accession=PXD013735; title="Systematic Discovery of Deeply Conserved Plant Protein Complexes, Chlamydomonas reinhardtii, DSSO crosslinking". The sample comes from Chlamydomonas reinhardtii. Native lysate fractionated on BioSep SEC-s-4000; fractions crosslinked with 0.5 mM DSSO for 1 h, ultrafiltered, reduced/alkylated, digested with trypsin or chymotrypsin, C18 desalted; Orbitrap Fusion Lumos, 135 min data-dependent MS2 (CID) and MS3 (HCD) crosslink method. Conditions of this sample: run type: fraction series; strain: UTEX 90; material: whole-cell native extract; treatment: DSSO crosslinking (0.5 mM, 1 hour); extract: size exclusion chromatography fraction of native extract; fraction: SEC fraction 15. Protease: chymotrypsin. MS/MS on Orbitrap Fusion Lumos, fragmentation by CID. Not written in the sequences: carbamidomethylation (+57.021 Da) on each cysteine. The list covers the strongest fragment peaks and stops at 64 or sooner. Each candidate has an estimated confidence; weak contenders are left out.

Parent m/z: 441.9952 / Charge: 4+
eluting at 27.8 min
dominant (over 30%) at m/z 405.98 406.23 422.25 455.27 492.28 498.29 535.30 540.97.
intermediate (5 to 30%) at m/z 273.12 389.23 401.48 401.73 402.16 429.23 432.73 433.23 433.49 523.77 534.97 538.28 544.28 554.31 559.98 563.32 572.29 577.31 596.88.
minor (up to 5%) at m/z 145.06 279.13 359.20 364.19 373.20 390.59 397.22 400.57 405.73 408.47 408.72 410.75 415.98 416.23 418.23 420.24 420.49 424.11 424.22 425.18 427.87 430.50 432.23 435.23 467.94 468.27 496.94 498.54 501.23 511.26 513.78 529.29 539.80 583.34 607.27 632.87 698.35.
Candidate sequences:
1) SGQEVVNLKGEKIQVH | probable
Explained intensity: 52%
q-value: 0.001
Precursor neutral mass: 1763.952 Da
Order not shown by the fragments: N7-K9, G10-H16
Explained peaks:
  405.73 y7^2
  583.34 y10^2
  389.23 y10^3
  632.87 y11^2
  422.25 y11^3
  455.27 y12^3
  498.29 y13^3
  540.97 y14^3
  405.98 y14^4
  559.98 y15^3
  420.24 y15^4
  145.06 b2
  273.12 b3
  402.16 b4
  501.23 b5
  406.23 y14^4+i
  420.49 y15^4+i